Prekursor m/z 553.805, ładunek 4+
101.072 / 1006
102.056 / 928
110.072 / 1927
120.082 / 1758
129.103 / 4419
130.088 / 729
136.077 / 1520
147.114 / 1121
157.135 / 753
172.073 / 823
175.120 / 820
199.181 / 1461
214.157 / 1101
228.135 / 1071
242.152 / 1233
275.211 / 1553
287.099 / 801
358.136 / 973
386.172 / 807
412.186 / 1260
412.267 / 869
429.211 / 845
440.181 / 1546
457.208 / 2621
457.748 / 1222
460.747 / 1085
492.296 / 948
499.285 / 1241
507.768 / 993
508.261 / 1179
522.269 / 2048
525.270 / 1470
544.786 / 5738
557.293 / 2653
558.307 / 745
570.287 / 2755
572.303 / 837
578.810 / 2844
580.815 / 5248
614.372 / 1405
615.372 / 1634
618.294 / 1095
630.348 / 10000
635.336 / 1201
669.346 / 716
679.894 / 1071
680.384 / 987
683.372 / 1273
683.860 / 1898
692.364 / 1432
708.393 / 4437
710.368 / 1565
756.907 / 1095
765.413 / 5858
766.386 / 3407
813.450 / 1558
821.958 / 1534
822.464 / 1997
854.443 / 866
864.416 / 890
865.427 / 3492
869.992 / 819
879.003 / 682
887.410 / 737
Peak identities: 147.11 = y1 +K, 275.21 = y2 +K, 412.27 = y3 +H, 242.15 = y4++ +A, 499.29 = y9++, 580.82 = y10++ +Y, 630.35 = y11++ +V, 679.89 = y12++ +V, 708.39 = y13++ +G, 765.41 = y14++ +N, 821.96 = y15++ +I, 358.14 = b4, 457.21 = b5 +V, 570.29 = b6 +L, 683.37 = b7 +I, 854.44 = b9 +NG, 129.10 = y1-H2O, 130.09 = y1-NH3, 572.30 = y10-NH3++, 756.91 = y14-NH3++, 813.45 = y15-NH3++, 869.99 = y16-NH3++, 440.18 = b5-NH3, 101.07 = a2, 429.21 = a5, 172.07 = int. NG, 228.14 = int. IN, 287.10 = int. GDN, 110.07 = immonium H, 136.08 = immonium Y, 822.46 = y15++ 13C
Peptide call: AGDNVLINGVVYTARDAAHKK
Assignment confidence: 99%
Next best: none found
PTMs: none
Elemental formula: C96H158N30O30
Theoretical neutral mass: 2211.1760 Da
Share of listed intensity explained: 56%
Bond coverage: 13 of 20
Protein: Fumarate hydratase (DEACI_0124, A0A8S0W1L4)
Protein positions: 21-41
Observed mass: 2211.191 Da
Residues whose order the peaks leave open: A1-N4, T13-A17

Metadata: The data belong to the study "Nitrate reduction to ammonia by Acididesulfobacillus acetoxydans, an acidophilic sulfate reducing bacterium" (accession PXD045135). Derived from Acididesulfobacillus acetoxydans. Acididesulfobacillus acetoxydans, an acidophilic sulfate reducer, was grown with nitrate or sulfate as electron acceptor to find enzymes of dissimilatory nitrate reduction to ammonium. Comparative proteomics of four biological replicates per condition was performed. Sample details: strain: DSM 29876; material: cells; medium: anoxic basal medium with glycerol and yeast extract; time: mid-exponential phase; treatment: sulfate as electron acceptor (20 mM sulfate). Proteolysis: trypsin. Mass spectrometer: Orbitrap Exploris 480. Fragmentation method: HCD.